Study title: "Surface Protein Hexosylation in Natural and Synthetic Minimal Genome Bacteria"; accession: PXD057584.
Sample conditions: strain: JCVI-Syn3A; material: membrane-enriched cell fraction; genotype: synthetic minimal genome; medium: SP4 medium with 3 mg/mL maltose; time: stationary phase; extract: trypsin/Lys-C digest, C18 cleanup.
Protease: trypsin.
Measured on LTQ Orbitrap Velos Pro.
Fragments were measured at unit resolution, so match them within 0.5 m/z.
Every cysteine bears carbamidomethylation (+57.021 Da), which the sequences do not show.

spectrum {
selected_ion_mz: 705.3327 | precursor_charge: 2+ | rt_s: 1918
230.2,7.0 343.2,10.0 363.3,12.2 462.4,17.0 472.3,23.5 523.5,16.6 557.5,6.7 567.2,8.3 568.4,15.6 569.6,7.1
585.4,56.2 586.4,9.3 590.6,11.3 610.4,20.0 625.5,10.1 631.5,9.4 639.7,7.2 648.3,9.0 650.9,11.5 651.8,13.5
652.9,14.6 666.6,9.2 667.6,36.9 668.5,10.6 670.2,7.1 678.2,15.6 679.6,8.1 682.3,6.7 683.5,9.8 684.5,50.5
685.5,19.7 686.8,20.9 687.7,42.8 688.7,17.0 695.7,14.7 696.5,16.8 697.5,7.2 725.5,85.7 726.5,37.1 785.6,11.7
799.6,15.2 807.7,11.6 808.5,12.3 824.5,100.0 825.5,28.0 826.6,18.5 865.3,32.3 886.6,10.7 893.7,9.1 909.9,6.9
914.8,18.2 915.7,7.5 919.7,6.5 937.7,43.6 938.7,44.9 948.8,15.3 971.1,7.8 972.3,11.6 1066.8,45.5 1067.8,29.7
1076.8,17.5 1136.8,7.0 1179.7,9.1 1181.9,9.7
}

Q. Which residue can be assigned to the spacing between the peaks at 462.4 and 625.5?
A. The step is 163.1; tyrosine (Y) has residue mass 163.1 and matches it.

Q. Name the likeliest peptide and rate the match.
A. DINEIEAYNSNK - 99%

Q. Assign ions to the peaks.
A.
585.4,b5
938.7,y8
825.5,y7
472.3,b4
826.6,y7 13C
462.4,y4
568.4,b5-NH3
808.5,y7-NH3
785.6,b7
625.5,y5
343.2,b3
586.4,b5 13C
569.6,b5-NH3 13C
557.5,a5

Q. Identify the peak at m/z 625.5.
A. The ion observed at m/z 625.5 is y5. It represents the last 5 residues (YNSNK), charge 1+.

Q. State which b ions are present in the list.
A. b3, b4, b5 and b7.

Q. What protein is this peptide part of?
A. Thymidine kinase (tdk, Q8VVL0, Mycoplasma mycoides), residues 5 to 16.

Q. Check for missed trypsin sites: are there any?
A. No, none.